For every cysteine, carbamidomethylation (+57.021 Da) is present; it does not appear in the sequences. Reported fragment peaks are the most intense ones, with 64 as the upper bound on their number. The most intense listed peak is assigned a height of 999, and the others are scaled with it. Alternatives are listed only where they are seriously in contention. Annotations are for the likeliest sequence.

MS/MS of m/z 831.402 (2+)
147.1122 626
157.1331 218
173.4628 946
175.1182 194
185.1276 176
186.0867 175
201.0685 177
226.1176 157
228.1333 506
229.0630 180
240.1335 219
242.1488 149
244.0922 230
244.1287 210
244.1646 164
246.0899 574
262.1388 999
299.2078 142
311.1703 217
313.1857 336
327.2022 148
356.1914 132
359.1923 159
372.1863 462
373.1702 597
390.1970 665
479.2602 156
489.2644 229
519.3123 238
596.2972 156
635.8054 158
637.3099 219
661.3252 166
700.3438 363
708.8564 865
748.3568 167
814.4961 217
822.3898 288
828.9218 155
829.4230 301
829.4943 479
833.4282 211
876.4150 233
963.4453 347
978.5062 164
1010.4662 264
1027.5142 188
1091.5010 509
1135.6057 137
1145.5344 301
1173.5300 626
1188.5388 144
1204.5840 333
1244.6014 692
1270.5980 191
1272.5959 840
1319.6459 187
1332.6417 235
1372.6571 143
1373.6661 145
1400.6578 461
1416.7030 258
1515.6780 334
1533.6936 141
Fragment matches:
m/z 262.1388: y_2
m/z 708.8564: y_12 2+
m/z 1272.5959: b_11
m/z 1244.6014: a_11
m/z 390.1970: y_3
m/z 147.1122: y_1
m/z 1173.5300: b_10
m/z 373.1702: y_3-NH3
m/z 246.0899: b_2
m/z 228.1333: internal-VQ
m/z 372.1863: y_3-H2O
m/z 1400.6578: b_12
m/z 700.3438: y_12-NH3 2+
m/z 1515.6780: b_13
m/z 1204.5840: y_10-H2O
m/z 1145.5344: a_10
m/z 822.3898: b_7
m/z 1010.4662: b_9
m/z 1416.7030: y_12
m/z 244.0922: internal-QD
m/z 489.2644: y_4
m/z 244.1287: y_2-H2O
m/z 1319.6459: y_11
m/z 229.0630: b_2-NH3
m/z 596.2972: b_5
m/z 1373.6661: a_12 M+1
m/z 1372.6571: a_12
Best candidate: MNPPRPETSYVQDK [99%]
Modified residues: none
Molecular formula: C71H112N20O24S
Monoisotopic mass: 1660.7879 Da
Explained intensity: 58%
Bond coverage: 9 of 13

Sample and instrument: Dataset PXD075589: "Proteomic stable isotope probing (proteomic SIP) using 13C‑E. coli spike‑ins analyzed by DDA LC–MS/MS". Sample conditions: organism: mouse gut microbiome with Escherichia coli spike-in; material: feces peptides spiked with E. coli peptides; treatment: 13C-labeled E. coli peptide spike-in; dose: 2 atom% 13C. Proteolytic enzyme: trypsin. The measurements used Orbitrap Fusion as the mass spectrometer and HCD for fragmentation.